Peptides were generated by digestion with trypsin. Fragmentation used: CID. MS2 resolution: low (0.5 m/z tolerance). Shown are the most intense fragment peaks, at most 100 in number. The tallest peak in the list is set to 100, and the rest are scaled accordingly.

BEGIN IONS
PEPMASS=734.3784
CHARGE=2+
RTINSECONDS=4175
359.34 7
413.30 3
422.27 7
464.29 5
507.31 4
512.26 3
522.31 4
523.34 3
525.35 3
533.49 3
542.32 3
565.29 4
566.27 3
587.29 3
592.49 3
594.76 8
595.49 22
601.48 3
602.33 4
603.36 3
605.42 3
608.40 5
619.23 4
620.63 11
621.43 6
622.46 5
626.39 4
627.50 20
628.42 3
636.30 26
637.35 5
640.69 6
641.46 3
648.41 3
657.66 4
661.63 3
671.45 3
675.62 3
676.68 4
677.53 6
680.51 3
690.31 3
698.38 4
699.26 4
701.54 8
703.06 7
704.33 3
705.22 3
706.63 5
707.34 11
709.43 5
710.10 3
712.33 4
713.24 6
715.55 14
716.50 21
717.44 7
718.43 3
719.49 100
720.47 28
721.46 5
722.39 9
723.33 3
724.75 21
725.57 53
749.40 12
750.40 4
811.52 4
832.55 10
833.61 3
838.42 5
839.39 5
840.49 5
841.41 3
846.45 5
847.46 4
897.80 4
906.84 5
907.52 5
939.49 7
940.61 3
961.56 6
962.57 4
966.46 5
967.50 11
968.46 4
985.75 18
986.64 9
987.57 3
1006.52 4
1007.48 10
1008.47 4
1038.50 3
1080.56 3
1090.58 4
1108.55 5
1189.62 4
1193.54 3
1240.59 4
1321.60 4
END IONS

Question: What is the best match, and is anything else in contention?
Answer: DVYEEIPPHLQK, 0.99

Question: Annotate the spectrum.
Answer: 719.49 -> y6; 725.57 -> parent-H2O^2+; 720.47 -> y6 isotope; 636.30 -> b5; 627.50 -> y10^2+; 749.40 -> b6; 832.55 -> y7; 961.56 -> y8; 637.35 -> b5 isotope; 608.40 -> a5; 846.45 -> b7; 1090.58 -> y9; 1321.60 -> b11; 962.57 -> y8 isotope; 750.40 -> b6 isotope; 1193.54 -> b10; 605.42 -> y5-NH3; 525.35 -> y4; 833.61 -> y7 isotope; 1080.56 -> b9

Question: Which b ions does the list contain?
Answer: b5, b6, b7, b9, b10 and b11.

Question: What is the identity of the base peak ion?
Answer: You are looking at y6 at m/z 719.49, which corresponds to the last 6 residues (PPHLQK), charge 1+.